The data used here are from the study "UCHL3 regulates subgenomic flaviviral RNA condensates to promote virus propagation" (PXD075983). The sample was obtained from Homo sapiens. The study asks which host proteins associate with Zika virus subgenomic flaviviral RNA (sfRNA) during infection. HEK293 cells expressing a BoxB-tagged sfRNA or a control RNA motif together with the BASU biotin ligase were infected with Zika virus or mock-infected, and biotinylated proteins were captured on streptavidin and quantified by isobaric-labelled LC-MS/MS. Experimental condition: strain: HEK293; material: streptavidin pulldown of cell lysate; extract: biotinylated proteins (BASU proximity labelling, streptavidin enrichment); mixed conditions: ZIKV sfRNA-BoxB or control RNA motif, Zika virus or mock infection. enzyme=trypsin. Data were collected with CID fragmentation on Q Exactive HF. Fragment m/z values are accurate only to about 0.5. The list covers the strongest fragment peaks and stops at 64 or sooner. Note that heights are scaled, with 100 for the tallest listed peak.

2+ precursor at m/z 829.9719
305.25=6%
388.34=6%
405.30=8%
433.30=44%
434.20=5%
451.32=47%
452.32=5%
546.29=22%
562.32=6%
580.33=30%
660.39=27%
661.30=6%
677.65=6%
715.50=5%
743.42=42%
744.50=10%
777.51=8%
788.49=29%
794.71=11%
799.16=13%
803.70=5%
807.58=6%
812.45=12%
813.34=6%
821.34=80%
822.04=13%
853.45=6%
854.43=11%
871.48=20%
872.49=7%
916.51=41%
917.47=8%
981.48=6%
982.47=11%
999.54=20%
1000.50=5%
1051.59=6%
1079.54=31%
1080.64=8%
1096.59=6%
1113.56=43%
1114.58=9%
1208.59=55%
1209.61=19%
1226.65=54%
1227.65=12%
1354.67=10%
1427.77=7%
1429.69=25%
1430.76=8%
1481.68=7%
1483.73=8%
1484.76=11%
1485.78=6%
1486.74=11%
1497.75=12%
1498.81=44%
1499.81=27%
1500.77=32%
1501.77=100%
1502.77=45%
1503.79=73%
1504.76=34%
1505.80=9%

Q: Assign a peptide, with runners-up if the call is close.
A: (+304.21)-QLNQQYEK(+304.21)
P(correct): 99%

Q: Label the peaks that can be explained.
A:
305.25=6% [n/a]
388.34=6% [n/a]
405.30=8% [a1]
433.30=44% [b1]
434.20=5% [n/a]
451.32=47% [y1]
452.32=5% [y1 iso1]
546.29=22% [b2]
562.32=6% [y2-18]
580.33=30% [y2]
660.39=27% [b3]
661.30=6% [b3 iso1]
677.65=6% [n/a]
715.50=5% [n/a]
743.42=42% [y3]
744.50=10% [y3 iso1]
777.51=8% [n/a]
788.49=29% [b4]
794.71=11% [n/a]
799.16=13% [n/a]
803.70=5% [n/a]
807.58=6% [n/a]
812.45=12% [n/a]
813.34=6% [n/a]
821.34=80% [p-18^2+]
822.04=13% [n/a]
853.45=6% [y4-18]
854.43=11% [y4-17]
871.48=20% [y4]
872.49=7% [y4 iso1]
916.51=41% [b5]
917.47=8% [b5 iso1]
981.48=6% [y5-18]
982.47=11% [y5-17]
999.54=20% [y5]
1000.50=5% [y5 iso1]
1051.59=6% [a6]
1079.54=31% [b6]
1080.64=8% [b6 iso1]
1096.59=6% [y6-17]
1113.56=43% [y6]
1114.58=9% [y6 iso1]
1208.59=55% [b7]
1209.61=19% [n/a]
1226.65=54% [y7]
1227.65=12% [y7 iso1]
1354.67=10% [n/a]
1427.77=7% [n/a]
1429.69=25% [n/a]
1430.76=8% [n/a]
1481.68=7% [n/a]
1483.73=8% [n/a]
1484.76=11% [n/a]
1485.78=6% [n/a]
1486.74=11% [n/a]
1497.75=12% [n/a]
1498.81=44% [n/a]
1499.81=27% [n/a]
1500.77=32% [n/a]
1501.77=100% [n/a]
1502.77=45% [n/a]
1503.79=73% [n/a]
1504.76=34% [n/a]
1505.80=9% [n/a]

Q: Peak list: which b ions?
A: b1, b2, b3, b4, b5, b6 and b7.